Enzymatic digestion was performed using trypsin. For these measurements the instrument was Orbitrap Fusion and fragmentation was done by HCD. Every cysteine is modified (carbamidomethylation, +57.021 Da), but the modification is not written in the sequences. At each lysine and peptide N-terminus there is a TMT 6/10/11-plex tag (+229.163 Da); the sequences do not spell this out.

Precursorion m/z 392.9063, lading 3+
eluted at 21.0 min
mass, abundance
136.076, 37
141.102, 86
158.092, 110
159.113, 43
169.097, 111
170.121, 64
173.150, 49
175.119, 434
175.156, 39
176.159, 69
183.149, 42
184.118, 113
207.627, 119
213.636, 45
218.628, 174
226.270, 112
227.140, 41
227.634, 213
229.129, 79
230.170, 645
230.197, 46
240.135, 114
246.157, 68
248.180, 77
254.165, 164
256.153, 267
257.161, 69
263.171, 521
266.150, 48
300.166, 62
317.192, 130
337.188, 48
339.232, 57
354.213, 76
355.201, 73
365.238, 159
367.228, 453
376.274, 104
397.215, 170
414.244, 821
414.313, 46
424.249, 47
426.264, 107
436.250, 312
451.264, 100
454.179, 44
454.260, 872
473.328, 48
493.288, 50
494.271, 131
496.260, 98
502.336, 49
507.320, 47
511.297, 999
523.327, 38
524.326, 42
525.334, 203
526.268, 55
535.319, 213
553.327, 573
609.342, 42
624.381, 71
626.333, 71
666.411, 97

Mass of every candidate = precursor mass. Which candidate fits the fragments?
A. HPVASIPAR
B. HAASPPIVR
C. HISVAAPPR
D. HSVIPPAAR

(D)
Number of matched b and y ions: 4 for A, 3 for B, 6 for C and 14 for D.

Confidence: very high
Assignments:
141.102,internal-PA-CO
158.092,y1-NH3
169.097,internal-PA
175.119,y1
184.118,b1++
207.627,y4++
218.628,b2-H2O++
227.634,b2++
229.129,y2-NH3
230.170,cleaved tag
240.135,internal-PAA
246.157,y2
256.153,y5++
266.150,internal-PPA
300.166,y3-NH3
317.192,y3
337.188,internal-PPAA
339.232,a1
367.228,b1
397.215,y4-NH3
414.244,y4
426.264,a2
436.250,b2-H2O
454.260,b2
494.271,y5-NH3
511.297,y5
525.334,a3
535.319,b3-H2O
553.327,b3
624.381,y6
666.411,b4